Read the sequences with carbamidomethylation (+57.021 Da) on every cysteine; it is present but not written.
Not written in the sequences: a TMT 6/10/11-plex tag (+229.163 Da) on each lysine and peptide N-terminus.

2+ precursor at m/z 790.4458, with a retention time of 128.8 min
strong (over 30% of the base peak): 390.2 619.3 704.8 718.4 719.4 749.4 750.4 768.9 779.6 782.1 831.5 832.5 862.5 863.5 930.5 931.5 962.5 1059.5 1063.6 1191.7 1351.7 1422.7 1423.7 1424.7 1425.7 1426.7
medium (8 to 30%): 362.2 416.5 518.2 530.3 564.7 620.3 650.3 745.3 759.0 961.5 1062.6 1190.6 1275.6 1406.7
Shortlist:
* CQTVIVQSFLR, 0.99
Molecular formula: C67[13C]4H119N18[15N]O19S
Calculated monoisotopic mass: 1578.8755 Da
Share of listed intensity explained: 27%
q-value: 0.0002
Observed mass: 1578.877 Da
Residues whose order the peaks leave open: Q7-R11
Fragment annotation:
362.2	a(1)
390.2	b(1)
518.2	b(2)
619.3	b(3)
650.3	y(5)
718.4	b(4)
749.4	y(6)
831.5	b(5)
862.5	y(7)
930.5	b(6)
961.5	y(8)
1062.6	y(9)
1190.6	y(10)
1275.6	b(9)-NH3

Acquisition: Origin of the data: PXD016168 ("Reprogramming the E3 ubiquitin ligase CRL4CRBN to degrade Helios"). The sample material stems from Homo sapiens. Conditions of this sample: run type: fraction series; strain: Jurkat; material: cells; health: T-cell acute lymphoblastic leukemia cell line; time: 4 hours; tmt channels: vehicle (DMSO) x3, ALV1 1 µM, ALV2 1 µM; fraction: 5. Enzymatic digestion was performed using trypsin. The measurements used Orbitrap Fusion Lumos as the mass spectrometer and CID for fragmentation. Low-resolution MS/MS; allow 0.5 m/z on fragment masses.